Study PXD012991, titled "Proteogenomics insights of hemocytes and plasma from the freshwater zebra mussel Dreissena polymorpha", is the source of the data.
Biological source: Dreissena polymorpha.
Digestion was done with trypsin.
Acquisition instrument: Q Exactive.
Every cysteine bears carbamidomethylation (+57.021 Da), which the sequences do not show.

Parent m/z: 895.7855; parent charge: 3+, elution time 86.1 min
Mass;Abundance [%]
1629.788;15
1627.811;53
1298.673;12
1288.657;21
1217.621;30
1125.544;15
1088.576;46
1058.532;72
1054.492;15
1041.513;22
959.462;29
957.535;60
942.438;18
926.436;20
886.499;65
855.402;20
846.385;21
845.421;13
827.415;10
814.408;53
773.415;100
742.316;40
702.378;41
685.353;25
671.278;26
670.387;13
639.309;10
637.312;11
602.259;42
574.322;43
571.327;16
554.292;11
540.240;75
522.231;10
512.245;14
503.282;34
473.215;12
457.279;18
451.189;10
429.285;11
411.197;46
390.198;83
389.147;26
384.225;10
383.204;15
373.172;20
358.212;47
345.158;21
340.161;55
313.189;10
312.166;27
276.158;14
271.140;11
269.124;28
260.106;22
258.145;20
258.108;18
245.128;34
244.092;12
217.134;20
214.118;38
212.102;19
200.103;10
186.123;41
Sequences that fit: {"NVMQEPFLVPGGGAAEMALAQALNEK": "99%"}
PTMs: none
Formula: C117H189N31O37S2
Explained intensity: 77%
Measured neutral mass: 2684.335 Da
Order not fixed by the main ion series: N1-V2, P6-F7, P10-A14, E25-K26
Assignments:
276.16 → y2
390.20 → y3
503.28 → y4
574.32 → y5
702.38 → y6
773.42 → y7
886.50 → y8
957.54 → y9
1088.58 → y10
1217.62 → y11
1288.66 → y12
1627.81 → y17
814.41 → y17++
214.12 → b2
345.16 → b3
473.22 → b4
602.26 → b5
846.39 → b7
959.46 → b8
1058.53 → b9
258.15 → y2-H2O
373.17 → y3-NH3
685.35 → y6-NH3
942.44 → b8-NH3
1041.51 → b9-NH3
186.12 → a2
200.10 → int. AQ
212.10 → int. PGG
217.13 → int. PF-CO
244.09 → int. NE
245.13 → int. PF
258.11 → int. QE
260.11 → int. MQ
269.12 → int. PGGG
271.14 → int. AQA
313.19 → int. LAQ
340.16 → int. PGGGA
358.21 → int. PFL
384.23 → int. ALAQ
389.15 → int. MQE
411.20 → int. PGGGAA
457.28 → int. PFLV